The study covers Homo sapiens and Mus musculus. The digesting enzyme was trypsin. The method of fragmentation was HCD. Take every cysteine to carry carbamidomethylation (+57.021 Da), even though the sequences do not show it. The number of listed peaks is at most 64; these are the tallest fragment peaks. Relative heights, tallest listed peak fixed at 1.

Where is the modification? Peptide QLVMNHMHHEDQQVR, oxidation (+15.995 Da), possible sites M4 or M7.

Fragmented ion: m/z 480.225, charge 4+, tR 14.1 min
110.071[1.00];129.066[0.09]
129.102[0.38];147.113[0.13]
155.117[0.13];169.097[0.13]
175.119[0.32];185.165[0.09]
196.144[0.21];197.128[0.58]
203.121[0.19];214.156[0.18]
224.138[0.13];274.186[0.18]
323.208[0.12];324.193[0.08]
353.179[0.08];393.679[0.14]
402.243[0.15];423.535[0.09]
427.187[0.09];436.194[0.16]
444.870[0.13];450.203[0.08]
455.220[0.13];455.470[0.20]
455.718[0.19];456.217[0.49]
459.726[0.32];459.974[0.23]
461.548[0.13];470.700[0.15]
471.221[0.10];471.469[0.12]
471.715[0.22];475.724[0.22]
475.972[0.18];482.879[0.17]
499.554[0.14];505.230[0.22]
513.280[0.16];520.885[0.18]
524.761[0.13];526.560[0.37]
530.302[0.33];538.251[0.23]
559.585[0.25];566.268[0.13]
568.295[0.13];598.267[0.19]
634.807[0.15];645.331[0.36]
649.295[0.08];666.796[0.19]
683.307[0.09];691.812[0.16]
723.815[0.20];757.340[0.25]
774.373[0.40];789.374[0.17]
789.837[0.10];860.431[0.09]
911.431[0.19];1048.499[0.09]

When tested against y9^2 at 598.267, y10^2 at 666.796 and y11^2 at 723.815, the placement at M7 holds and the placement at M4 does not. M7 is the modified position, so the peptide reads QLVMNHM(ox)HHEDQQVR.

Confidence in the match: almost certain, 99%
Matched peaks:
immonium H	110.071
y1	175.119
a2	214.156
b2-H2O	224.138
y2	274.186
b3-H2O	323.208
b3-NH3	324.193
b6-H2O^2	353.179
y3	402.243
b7-NH3^2	427.187
y10^3	444.870
y7^2	456.217
int DQQV	471.221
precursor-H2O^4	475.724
precursor-NH3^4	475.972
y11^3	482.879
y4-NH3	513.280
y12^3	526.560
y4	530.302
y13^3	559.585
y9-CH4SO^2	566.268
b5-H2O	568.295
y9^2	598.267
y5	645.331
y10^2	666.796
y11^2	723.815
y6-NH3	757.340
y6	774.373
y7	911.431
y8	1048.499